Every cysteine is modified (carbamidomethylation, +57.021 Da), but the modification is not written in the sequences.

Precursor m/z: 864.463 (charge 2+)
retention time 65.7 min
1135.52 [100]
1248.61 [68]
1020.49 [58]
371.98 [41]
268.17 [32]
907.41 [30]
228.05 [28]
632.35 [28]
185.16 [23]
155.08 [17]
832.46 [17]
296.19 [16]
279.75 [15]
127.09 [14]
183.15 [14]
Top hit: VLGPILDLCDGVMVAR
Assignment confidence: fairly high
Mods: only the fixed ones; Elemental formula: C75H130N20O22S2; Monoisotopic mass: 1726.9110 Da; Intensity explained: 74%; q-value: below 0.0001; From protein: Pyruvate kinase (CCNA_02130, A0A0H3C915); Residues whose order the peaks leave open: V1-I5, C9-D10, G11-R16
Fragment annotation: 632.35: y6, 907.41: y8, 1020.49: y9, 1135.52: y10, 1248.61: y11, 185.16: a2, 127.09: int GP-CO, 155.08: int GP, 268.17: int LGP

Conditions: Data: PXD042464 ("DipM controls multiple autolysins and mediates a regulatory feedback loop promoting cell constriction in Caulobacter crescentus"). The biological source of the sample is Caulobacter vibrioides. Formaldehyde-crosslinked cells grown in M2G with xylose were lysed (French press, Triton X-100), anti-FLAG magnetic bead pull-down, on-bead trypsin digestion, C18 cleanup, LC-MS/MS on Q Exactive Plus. Conditions of this sample: strain: NA1000 derivative; material: cells; extract: anti-FLAG co-immunoprecipitation after formaldehyde crosslinking. Digest: trypsin. Which instrument and fragmentation? Q Exactive Plus and HCD.